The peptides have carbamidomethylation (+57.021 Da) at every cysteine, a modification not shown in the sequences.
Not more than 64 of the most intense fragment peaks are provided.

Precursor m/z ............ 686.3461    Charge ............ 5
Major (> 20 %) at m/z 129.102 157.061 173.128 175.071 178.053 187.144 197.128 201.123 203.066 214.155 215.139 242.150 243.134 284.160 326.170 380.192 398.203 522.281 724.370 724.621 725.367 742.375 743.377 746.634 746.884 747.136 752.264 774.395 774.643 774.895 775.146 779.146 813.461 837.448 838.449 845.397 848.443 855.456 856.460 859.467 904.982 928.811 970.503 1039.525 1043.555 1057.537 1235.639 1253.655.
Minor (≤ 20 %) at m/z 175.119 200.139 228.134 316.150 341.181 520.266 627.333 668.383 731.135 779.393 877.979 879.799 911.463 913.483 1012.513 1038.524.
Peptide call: SDLEAQM(ox)ESLKEELLSLKQNHEQEVNTLR (prob. 90%)
Modifications: oxidation on M7; Precursor mass error: +0.1 ppm; Intensity explained: 14%; Cleavages seen: 8 of 28; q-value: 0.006
What each peak is: a2 175.071, y1 175.119, b2 203.066, b3 316.150, y14 2+ 848.443, y7 859.467, y22 3+ 879.799, y15 2+ 904.982, y23 3+ 928.811, y8-H2O 970.503

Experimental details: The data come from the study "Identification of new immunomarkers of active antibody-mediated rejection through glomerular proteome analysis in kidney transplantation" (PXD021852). Origin (species): Homo sapiens. The protein sample was treated with trypsin for digestion. Mass spectrometer used: Orbitrap Fusion Lumos.